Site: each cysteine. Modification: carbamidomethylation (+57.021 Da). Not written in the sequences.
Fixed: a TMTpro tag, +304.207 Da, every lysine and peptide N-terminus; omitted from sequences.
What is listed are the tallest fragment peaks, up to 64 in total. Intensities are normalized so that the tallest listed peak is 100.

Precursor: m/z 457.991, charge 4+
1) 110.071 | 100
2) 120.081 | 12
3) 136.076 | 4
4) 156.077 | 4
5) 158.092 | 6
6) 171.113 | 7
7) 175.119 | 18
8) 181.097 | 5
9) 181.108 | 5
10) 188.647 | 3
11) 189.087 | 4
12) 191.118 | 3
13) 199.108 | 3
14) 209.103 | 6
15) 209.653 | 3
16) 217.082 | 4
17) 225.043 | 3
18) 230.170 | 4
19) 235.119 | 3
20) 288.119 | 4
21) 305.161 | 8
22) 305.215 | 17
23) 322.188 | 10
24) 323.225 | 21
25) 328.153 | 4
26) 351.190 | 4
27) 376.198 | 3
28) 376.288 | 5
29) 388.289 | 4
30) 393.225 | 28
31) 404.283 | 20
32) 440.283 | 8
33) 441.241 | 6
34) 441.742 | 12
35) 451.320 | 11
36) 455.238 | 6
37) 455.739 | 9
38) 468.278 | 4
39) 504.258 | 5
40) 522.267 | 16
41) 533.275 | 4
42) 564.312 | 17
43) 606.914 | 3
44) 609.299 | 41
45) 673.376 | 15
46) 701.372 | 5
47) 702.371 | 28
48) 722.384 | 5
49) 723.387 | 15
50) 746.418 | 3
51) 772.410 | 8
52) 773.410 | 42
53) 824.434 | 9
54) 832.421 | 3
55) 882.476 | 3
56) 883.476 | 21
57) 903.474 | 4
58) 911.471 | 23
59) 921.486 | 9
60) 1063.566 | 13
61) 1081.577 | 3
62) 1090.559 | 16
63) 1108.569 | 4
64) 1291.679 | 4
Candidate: VCHAHPTLSEAFR 0.99
PTMs: only the fixed ones
Matched intensity: 55%
Bonds covered: 11 of 12
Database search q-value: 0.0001
Protein: Dihydrolipoyl dehydrogenase, mitochondrial (Dld, Q6P6R2)
Position in protein: 483-495
Protein's organism: Rattus norvegicus
Precursor neutral mass: 1827.935 Da
Explained peaks: 175.12 [y1]; 322.19 [y2]; 393.23 [y3]; 522.27 [y4]; 609.30 [y5]; 722.38 [y6]; 404.28 [b1]; 564.31 [b2]; 701.37 [b3]; 351.19 [b3(2+)]; 772.41 [b4]; 455.24 [b5(2+)]; 158.09 [y1-17]; 305.16 [y2-17]; 376.20 [y3-17]; 504.26 [y4-18]; 376.29 [a1]; 673.38 [a3]; 171.11 [internal PT-28]; 181.10 [internal PT-18]; 181.11 [internal HA-28]; 189.09 [internal SE-28]; 199.11 [internal PT]; 209.10 [internal HA]; 217.08 [internal SE]; 235.12 [internal HP]; 288.12 [internal SEA]; 110.07 [immonium H]; 120.08 [immonium F]; 305.22 [whole tag]

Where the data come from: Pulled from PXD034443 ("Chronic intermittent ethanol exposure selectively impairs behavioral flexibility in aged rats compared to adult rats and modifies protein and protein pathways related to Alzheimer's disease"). The sample was obtained from Rattus norvegicus. Recorded for this sample: material: hippocampus; time: aged (70 weeks old at start); tmt mix: ethanol gavage and water gavage rats; fraction: 3. Digestion was done with trypsin. MS/MS acquired on Q Exactive HF.